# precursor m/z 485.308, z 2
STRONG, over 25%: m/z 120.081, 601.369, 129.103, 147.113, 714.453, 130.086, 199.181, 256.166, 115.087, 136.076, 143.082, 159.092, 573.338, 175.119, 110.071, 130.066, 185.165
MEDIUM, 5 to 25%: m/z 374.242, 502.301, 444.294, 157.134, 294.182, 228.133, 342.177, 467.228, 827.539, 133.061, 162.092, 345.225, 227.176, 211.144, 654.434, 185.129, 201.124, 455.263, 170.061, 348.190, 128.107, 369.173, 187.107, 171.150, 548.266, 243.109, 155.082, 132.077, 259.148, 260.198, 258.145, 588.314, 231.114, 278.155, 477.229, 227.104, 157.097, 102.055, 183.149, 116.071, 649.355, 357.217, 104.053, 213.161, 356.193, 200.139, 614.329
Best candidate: AALIVQNLK
Match confidence: 0.99
Also possible: n/a
Molecular formula: C44H80N12O12; Calculated monoisotopic mass: 968.6019 Da; Matched intensity: 43%; Bonds covered: 7 of 8; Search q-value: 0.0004; Organism: Bombyx mori; Measured neutral mass: 968.601 Da
Peak annotations:
y5	601.37
y1-18	129.10
y1	147.11
y6	714.45
y1-17	130.09
b3	256.17
a2	115.09
b2	143.08
y3	374.24
y4	502.30
internal VQN	342.18
y7	827.54
internal IVQN	455.26
y2	260.20
y3-17	357.22
internal QNL	356.19

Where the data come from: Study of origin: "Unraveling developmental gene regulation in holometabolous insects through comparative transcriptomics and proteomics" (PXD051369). The sample is from Bombyx mori. Sample details: material: whole animal; time: pupa, day 3 post-pupation; stage: pupa. The protease used was trypsin. The fragmentation method was HCD, and the measurements were made on Orbitrap Exploris 480.